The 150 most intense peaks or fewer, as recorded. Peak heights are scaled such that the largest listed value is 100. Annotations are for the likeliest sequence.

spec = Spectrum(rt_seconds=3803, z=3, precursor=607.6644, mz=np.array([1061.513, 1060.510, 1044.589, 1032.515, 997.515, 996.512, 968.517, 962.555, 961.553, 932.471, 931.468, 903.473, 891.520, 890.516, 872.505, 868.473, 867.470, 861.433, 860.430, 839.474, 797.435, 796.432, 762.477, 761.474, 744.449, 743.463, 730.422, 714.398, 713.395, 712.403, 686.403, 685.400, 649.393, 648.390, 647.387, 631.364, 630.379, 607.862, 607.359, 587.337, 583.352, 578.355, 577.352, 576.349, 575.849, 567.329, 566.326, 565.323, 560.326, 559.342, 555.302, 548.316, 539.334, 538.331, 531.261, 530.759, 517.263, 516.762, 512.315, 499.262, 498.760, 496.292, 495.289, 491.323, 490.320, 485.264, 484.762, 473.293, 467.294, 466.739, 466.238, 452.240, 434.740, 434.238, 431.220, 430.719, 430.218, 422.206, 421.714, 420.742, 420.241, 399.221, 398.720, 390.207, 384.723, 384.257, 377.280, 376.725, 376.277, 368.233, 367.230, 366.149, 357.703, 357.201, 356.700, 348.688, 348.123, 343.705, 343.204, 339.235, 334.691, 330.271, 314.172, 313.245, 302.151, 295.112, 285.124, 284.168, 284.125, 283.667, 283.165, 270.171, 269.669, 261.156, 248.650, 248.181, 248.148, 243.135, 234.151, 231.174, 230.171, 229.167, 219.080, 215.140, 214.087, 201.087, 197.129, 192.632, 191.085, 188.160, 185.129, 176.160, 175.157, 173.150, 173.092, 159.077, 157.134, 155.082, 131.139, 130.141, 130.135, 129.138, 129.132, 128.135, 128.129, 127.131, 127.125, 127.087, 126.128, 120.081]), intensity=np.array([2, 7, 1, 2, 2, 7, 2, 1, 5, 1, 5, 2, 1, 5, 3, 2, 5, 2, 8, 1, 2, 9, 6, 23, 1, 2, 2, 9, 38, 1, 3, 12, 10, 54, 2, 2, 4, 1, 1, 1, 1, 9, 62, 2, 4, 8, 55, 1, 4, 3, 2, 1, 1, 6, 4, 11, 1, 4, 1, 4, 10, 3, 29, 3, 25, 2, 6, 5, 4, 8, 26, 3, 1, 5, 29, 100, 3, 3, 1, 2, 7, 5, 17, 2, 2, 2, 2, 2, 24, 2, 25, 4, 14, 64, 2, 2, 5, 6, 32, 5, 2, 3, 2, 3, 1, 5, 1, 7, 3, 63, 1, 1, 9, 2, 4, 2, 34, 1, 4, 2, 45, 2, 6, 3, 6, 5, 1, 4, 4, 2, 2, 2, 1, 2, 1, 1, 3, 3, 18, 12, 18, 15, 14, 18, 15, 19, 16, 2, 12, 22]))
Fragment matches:
376.277	y(1) +K(+229.16)
490.320	y(2) +N
577.352	y(3) +S
648.390	y(4) +A
761.474	y(5) +L
890.516	y(6) +E
961.553	y(7) +A
367.230	b(1) +(+229.16)-H
495.289	b(2) +Q
248.148	b(2)++
566.326	b(3) +A
283.667	b(3)++
713.395	b(4) +F
357.201	b(4)++
860.430	b(5) +M(+15.99)
430.719	b(5)++
931.468	b(6) +A
466.238	b(6)++
1060.510	b(7) +E
530.759	b(7)++
473.293	y(2)-NH3
559.342	y(3)-H2O
560.326	y(3)-NH3
630.379	y(4)-H2O
631.364	y(4)-NH3
743.463	y(5)-H2O
744.449	y(5)-NH3
872.505	y(6)-H2O
1044.589	y(8)-CH4SO
548.316	b(3)-H2O
348.688	b(4)-NH3++
796.432	b(5)-CH4SO
421.714	b(5)-H2O++
422.206	b(5)-NH3++
867.470	b(6)-CH4SO
996.512	b(7)-CH4SO
339.235	a(1)
467.294	a(2)
538.331	a(3)
685.400	a(4)
903.473	a(6)
1032.515	a(7)
157.134	int. LA-CO
159.077	int. AS
173.092	int. AE-CO
185.129	int. LA
191.085	int. M(+15.99)A-CO
201.087	int. AE
215.140	int. EL-CO
219.080	int. M(+15.99)A
243.135	int. EL
295.112	int. FM(+15.99)
314.172	int. AEL
348.123	int. M(+15.99)AE
366.149	int. AFM(+15.99)
120.081	F immonium
230.171	cleaved tag
126.128	reporter ion
127.125	reporter ion
127.131	reporter ion
128.129	reporter ion
128.135	reporter ion
129.132	reporter ion
129.138	reporter ion
130.135	reporter ion
130.141	reporter ion
131.139	reporter ion
231.174	cleaved tag isotope
248.650	b(2)++ isotope
284.168	b(3)++ isotope
357.703	b(4)++ isotope
368.233	b(1) isotope
377.280	y(1) isotope
431.220	b(5)++ isotope
466.739	b(6)++ isotope
491.323	y(2) isotope
496.292	b(2) isotope
531.261	b(7)++ isotope
539.334	a(3) isotope
567.329	b(3) isotope
578.355	y(3) isotope
649.393	y(4) isotope
686.403	a(4) isotope
714.398	b(4) isotope
762.477	y(5) isotope
797.435	b(5)-CH4SO isotope
861.433	b(5) isotope
868.473	b(6)-CH4SO isotope
891.520	y(6) isotope
932.471	b(6) isotope
962.555	y(7) isotope
997.515	b(7)-CH4SO isotope
1061.513	b(7) isotope
Putative peptide: (+229.16)-HQAFM(+15.99)AELASNK(+229.16)
Probability: 99%
Bonds covered: 11 of 11 | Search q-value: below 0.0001 | Species: Mus musculus | Precursor neutral mass: 1819.971 Da | Order not shown by the fragments: none

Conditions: The sample was taken from Mus musculus. Experimental condition: material: spinal cord, Triton X-100 insoluble fraction; extract: 0.5% Triton X-100 insoluble fraction. Digestion enzyme: trypsin. Spectrometer: Orbitrap Fusion Lumos.